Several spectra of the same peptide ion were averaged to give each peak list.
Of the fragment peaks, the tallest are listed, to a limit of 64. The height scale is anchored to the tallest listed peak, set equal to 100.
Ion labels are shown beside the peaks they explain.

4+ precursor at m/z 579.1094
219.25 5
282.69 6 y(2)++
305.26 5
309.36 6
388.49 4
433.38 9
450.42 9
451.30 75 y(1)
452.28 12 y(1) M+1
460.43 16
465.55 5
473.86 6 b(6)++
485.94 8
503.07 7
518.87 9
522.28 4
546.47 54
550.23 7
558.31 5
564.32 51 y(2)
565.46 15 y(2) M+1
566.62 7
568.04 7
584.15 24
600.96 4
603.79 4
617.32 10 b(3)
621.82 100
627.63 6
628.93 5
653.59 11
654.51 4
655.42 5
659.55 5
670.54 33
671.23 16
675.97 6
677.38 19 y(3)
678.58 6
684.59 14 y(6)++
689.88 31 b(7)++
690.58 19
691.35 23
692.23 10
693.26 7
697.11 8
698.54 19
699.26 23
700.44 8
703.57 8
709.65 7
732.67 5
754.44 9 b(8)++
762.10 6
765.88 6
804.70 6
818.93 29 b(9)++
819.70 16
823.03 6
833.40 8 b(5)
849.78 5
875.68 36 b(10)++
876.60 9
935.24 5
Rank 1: (+304.21)-QLASELK(+304.21)EELLK(+304.21)
P(correct): 99%
Other possibilities: nothing close
Modified residues: an iTRAQ 8-plex tag on the N-terminus, an iTRAQ 8-plex tag on K7 and an iTRAQ 8-plex tag on K12; Elemental formula: C83[13C]21H181N24[15N]3O30; Matched intensity: 35%; Bond coverage: 8 of 11; Source protein: Puromycin-sensitive aminopeptidase (MPA1, Q8H0S9); Location: 659-670; Taxon: Arabidopsis thaliana; Order not fixed by the main ion series: Q1-A3, S4-E5

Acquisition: The biological material was derived from Arabidopsis thaliana. Precursors were fragmented using CID. The fragment scans are low resolution (about ±0.5 m/z).